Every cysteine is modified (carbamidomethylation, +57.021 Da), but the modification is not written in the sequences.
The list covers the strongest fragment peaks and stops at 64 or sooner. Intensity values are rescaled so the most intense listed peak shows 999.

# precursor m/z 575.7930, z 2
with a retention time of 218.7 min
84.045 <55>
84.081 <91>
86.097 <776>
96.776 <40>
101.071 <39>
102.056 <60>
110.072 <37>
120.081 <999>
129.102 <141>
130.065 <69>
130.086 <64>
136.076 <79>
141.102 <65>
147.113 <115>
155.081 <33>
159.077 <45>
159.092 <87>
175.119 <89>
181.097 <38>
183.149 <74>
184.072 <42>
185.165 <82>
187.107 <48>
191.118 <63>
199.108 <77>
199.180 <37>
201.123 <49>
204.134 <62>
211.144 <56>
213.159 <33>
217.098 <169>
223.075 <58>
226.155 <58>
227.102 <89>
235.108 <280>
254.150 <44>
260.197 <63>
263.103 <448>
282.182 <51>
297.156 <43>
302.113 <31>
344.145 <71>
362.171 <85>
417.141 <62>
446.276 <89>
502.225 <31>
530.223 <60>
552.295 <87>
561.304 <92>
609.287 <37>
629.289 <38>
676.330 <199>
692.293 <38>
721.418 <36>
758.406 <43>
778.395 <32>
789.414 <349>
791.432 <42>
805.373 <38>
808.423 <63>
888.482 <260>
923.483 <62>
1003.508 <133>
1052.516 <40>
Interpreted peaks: {"imm(F)": 120.081, "imm(L/I)": 86.097, "b2": 263.103, "y6": 789.414, "a2": 235.108, "y7": 888.482, "y5": 676.330, "y1-H2O": 129.102, "y8": 1003.508, "y1": 147.113, "y4": 561.304, "imm(K-NH3)": 84.081, "y3": 446.276, "imm(W)": 159.092, "b3": 362.171, "internal VL-CO": 185.165, "internal LDD": 344.145, "y1-NH3": 130.086, "y2": 260.197, "internal DDW": 417.141, "internal LDDW": 530.223, "internal VL": 213.159, "internal DW": 302.113}
Interpretation: FDVLDDWLK
Estimated confidence: secure
Molecular formula: C55H79N11O16 | Monoisotopic mass: 1149.5706 Da | Precursor mass error: +0.7 ppm | Explained intensity: 67% | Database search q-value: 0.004 | Observed mass: 1149.571 Da | Termini: one end was not made by the enzyme

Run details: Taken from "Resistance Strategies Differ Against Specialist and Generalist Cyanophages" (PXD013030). Sample details: organism: Synechococcus; treatment: cyanophage infection. Protein digestion was performed with trypsin. Instrument: Q Exactive (fragmentation by HCD).